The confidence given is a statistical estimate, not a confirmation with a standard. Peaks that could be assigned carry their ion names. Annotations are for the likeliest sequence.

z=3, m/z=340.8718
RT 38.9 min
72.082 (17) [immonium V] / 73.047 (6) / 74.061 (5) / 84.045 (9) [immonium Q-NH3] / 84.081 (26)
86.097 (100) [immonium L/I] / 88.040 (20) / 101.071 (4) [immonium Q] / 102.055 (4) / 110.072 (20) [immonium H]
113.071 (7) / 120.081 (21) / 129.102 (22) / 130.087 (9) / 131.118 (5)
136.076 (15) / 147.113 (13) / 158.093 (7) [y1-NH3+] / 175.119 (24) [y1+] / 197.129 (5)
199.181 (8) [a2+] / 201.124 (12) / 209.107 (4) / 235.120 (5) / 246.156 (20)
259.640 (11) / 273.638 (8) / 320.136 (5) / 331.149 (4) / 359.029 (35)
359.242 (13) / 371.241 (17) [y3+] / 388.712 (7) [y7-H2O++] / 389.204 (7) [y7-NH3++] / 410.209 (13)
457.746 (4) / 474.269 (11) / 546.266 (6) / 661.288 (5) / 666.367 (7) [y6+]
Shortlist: {"LLQSAHPVR": "good"}
Molecular formula: C45H77N15O12; Calculated monoisotopic mass: 1019.5876 Da; Precursor error: +5.8 ppm; Explained intensity: 42%; Backbone bonds with an ion: 3 of 8; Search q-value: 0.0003; Protein: Anaphase-promoting complex subunit 1 (ANAPC1, Q9H1A4); Position in protein: 1040-1048; Species: Homo sapiens; Observed mass: 1019.594 Da

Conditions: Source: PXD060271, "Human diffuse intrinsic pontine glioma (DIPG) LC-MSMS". Material from Homo sapiens was analysed. Protease: trypsin. Instrument: Q Exactive HF (fragmentation by HCD).